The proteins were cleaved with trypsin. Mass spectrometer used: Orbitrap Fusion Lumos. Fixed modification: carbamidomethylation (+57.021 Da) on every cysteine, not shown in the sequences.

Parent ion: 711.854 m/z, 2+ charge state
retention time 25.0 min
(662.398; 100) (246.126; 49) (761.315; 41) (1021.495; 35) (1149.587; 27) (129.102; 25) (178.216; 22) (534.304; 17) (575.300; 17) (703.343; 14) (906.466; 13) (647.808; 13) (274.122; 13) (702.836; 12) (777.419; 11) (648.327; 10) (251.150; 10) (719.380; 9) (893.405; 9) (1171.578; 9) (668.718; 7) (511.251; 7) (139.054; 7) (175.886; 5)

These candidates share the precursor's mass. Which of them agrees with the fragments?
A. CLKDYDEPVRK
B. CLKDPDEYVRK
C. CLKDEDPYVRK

C
Matched b and y ions stand at 6 for A, 6 for B and 9 for C.

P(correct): 99%
Fragment annotation: y1-H2O 129.102, a2 246.126, b2 274.122, y8++ 511.251, y9++ 575.300, y5 662.398, precursor-NH3++ 703.343, b6 761.315, y6 777.419, y7 906.466, y8 1021.495, y9 1149.587